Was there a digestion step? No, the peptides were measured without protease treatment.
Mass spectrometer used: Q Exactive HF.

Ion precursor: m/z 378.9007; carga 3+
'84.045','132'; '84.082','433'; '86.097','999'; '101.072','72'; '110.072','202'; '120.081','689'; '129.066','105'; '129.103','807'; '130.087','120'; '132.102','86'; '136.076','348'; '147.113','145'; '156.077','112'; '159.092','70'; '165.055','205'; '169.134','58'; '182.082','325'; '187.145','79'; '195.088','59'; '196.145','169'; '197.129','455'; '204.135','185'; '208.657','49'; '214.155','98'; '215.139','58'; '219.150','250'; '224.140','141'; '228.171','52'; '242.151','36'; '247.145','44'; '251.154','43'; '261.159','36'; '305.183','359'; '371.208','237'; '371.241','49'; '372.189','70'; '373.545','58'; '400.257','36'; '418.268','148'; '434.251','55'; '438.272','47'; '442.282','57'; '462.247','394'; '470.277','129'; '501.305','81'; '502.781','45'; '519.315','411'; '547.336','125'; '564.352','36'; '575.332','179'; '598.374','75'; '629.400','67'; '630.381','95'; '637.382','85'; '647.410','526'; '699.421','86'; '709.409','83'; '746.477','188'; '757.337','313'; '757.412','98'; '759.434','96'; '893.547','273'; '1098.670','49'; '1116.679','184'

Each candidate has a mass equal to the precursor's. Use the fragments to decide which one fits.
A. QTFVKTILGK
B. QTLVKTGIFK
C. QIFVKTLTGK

C, namely QIFVKTLTGK. The b and y ions that match come to 2 for A, 2 for B and 9 for C.

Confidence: secure
Peak identities: y1 at 147.113 | y2 at 204.135 | y3 at 305.183 | y4 at 418.268 | y5 at 519.315 | y6 at 647.410 | y7 at 746.477 | y8 at 893.547 | b2 at 242.151 | y1-H2O at 129.103 | y1-NH3 at 130.087 | y4-H2O at 400.257 | y5-H2O at 501.305 | y5-H2O^2 at 251.154 | y6-H2O at 629.400 | y6-NH3 at 630.381 | y8-H2O^2 at 438.272 | b2-H2O at 224.140 | b3-H2O at 371.208 | b3-NH3 at 372.189 | b4-H2O at 470.277 | b5-H2O at 598.374 | b6-H2O at 699.421 | a1 at 101.072 | a2 at 214.155 | int TL-CO at 187.145 | int TL-H2O at 197.129 | int TL at 215.139 | int FV-CO at 219.150 | int VK at 228.171 | int FV at 247.145 | int IF at 261.159 | Q-NH3 immonium at 84.045 | K-NH3 immonium at 84.082 | L/I immonium at 86.097 | F immonium at 120.081